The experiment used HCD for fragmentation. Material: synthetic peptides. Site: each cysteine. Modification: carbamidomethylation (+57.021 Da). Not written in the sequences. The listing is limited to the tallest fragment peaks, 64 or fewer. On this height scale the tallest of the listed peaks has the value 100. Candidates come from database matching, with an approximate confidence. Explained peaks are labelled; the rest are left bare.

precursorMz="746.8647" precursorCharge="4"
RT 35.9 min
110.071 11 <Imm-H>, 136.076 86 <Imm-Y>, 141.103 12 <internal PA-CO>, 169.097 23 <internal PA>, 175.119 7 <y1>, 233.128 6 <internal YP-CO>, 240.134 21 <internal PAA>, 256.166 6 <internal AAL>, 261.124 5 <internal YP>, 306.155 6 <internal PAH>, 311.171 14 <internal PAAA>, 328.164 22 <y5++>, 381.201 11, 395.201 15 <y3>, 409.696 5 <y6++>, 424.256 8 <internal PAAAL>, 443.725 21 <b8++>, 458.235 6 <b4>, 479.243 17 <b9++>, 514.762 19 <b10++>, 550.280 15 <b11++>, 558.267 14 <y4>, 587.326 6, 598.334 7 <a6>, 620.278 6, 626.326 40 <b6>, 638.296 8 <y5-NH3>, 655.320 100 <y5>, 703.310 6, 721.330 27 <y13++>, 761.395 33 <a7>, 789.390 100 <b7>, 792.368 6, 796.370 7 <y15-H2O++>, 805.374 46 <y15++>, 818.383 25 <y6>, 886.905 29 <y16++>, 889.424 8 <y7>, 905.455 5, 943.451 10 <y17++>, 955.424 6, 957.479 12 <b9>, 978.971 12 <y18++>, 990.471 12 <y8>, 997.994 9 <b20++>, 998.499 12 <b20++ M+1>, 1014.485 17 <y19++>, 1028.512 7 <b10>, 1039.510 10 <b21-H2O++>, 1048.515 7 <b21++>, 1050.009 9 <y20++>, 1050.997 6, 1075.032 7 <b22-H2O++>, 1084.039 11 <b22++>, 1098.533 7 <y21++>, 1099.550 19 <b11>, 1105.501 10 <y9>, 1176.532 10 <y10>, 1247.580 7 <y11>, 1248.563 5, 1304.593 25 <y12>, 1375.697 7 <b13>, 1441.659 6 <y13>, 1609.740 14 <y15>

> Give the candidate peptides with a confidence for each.
TAREPAYPAAALYPAHGAADTAYPYGYR [0.99]